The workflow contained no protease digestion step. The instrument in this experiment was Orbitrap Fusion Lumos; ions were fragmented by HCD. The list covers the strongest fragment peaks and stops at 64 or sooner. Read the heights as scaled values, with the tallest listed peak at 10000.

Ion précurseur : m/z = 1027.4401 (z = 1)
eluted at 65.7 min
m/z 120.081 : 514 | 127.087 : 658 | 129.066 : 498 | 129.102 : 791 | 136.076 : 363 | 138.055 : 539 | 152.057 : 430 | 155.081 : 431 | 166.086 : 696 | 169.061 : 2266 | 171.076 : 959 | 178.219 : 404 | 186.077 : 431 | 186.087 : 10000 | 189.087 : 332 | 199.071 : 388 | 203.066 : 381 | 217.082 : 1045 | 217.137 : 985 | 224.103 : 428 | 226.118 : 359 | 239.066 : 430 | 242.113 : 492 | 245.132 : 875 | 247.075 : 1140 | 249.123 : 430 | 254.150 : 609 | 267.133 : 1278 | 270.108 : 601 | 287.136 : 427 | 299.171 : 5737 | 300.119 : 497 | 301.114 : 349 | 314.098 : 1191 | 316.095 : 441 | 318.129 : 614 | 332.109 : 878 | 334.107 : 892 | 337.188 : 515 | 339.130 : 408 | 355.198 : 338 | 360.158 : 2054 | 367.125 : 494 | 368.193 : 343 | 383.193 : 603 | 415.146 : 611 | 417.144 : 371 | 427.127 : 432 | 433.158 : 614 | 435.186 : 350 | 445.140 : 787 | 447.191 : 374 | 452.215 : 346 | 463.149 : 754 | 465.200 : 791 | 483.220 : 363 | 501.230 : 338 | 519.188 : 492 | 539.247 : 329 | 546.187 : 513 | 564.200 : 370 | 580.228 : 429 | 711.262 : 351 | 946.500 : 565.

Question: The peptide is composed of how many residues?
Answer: 9 amino acid residues.

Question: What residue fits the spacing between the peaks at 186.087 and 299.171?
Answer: The gap is 113.084, which matches leucine or isoleucine (L/I), residue mass 113.084.

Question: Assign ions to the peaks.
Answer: 166.086 y1 +F, 267.133 y2 +T, 186.087 b2 +GQ, 299.171 b3 +I, 249.123 y2-H2O, 465.200 y4-H2O, 580.228 y5-H2O, 711.262 y6-H2O, 300.119 SET-H2O internal, 314.098 DSE-H2O internal, 316.095 MDS-H2O internal, 318.129 SET internal, 332.109 DSE internal, 334.107 MDS internal, 360.158 IMD internal, 433.158 DSET internal, 447.191 IMDS internal, 463.149 MDSE internal, 120.081 imm(F)

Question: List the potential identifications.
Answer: GQIMDSETF (99%)

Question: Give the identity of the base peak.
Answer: Assignment for m/z 186.087: b2, i.e. the first 2 residues (GQ), charge 1+.

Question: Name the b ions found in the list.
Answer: b2 and b3.

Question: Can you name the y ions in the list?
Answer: y1 and y2.